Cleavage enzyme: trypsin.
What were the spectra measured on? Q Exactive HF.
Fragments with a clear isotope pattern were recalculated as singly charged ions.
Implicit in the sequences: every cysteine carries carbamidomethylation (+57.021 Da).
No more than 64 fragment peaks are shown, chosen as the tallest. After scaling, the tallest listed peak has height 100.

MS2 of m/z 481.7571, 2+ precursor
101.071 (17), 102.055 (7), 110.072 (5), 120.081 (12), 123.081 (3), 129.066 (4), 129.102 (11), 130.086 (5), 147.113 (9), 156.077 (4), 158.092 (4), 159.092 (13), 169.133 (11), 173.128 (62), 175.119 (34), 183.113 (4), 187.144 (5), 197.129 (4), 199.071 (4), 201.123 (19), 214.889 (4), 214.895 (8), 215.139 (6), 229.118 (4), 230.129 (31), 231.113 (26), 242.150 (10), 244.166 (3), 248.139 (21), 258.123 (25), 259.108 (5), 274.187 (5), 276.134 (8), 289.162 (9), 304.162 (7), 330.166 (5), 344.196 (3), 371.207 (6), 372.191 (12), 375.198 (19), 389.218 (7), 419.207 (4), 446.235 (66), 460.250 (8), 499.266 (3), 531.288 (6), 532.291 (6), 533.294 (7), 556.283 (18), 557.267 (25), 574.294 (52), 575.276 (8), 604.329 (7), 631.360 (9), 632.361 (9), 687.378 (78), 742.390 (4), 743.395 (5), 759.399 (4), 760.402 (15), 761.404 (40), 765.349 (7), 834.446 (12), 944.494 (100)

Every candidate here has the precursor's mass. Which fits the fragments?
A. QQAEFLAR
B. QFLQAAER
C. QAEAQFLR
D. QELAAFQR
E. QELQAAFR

The answer is B. In terms of matched b and y ions, the counts are 2 for A, 10 for B, 2 for C, 2 for D and 2 for E.

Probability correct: 0.99
Assignments:
a1+: 101.07
immonium E: 102.06
immonium F: 120.08
y1-NH3+: 158.09
y1+: 175.12
internal LQ: 242.15
a2+: 248.14
b2-H2O+: 258.12
b2-NH3+: 259.11
b2+: 276.13
y2+: 304.16
y6++: 344.20
b3-H2O+: 371.21
b3-NH3+: 372.19
y3+: 375.20
b3+: 389.22
y4+: 446.24
b4-H2O+: 499.27
y5-H2O+: 556.28
y5-NH3+: 557.27
y5+: 574.29
y6+: 687.38
y7+: 834.45